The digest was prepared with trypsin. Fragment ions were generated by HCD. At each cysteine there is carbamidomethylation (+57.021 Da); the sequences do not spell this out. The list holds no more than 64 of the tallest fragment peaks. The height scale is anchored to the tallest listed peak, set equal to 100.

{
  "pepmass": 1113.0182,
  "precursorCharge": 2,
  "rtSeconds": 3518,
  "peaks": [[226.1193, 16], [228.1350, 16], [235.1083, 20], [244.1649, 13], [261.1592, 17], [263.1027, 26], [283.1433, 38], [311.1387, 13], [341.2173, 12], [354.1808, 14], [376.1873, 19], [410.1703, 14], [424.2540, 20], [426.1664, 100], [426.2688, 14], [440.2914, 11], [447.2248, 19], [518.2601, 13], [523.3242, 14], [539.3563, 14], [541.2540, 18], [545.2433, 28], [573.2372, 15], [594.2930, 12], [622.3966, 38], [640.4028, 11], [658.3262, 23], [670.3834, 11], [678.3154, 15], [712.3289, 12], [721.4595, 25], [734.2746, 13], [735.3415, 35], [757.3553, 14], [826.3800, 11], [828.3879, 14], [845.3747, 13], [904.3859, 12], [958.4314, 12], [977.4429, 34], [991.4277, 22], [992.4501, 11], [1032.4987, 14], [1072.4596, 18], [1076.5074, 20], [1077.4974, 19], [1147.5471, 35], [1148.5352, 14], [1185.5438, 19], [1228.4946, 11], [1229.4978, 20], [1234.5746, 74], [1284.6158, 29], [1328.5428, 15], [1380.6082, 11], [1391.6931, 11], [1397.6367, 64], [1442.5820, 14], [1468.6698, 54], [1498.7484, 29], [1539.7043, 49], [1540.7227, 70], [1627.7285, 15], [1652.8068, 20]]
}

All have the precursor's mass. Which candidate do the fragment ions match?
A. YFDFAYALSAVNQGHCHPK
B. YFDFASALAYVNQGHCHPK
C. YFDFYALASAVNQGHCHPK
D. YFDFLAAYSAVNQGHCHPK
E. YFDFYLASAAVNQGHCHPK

D, which is YFDFLAAYSAVNQGHCHPK.

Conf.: 0.99
Identified fragments: 235.1083 -> internal-AY, 244.1649 -> y(2), 261.1592 -> internal-FL, 263.1027 -> internal-FD, 283.1433 -> a(2), 311.1387 -> b(2), 376.1873 -> internal-DFL, 410.1703 -> internal-FDF, 426.1664 -> b(3), 447.2248 -> internal-DFLA, 541.2540 -> y(4), 545.2433 -> a(4), 573.2372 -> b(4), 678.3154 -> y(5), 735.3415 -> y(6), 757.3553 -> b(6), 828.3879 -> b(7), 977.4429 -> y(8), 991.4277 -> b(17) 2+, 1076.5074 -> y(9), 1147.5471 -> y(10), 1234.5746 -> y(11), 1380.6082 -> y(12)-NH3, 1397.6367 -> y(12), 1468.6698 -> y(13), 1539.7043 -> y(14), 1652.8068 -> y(15)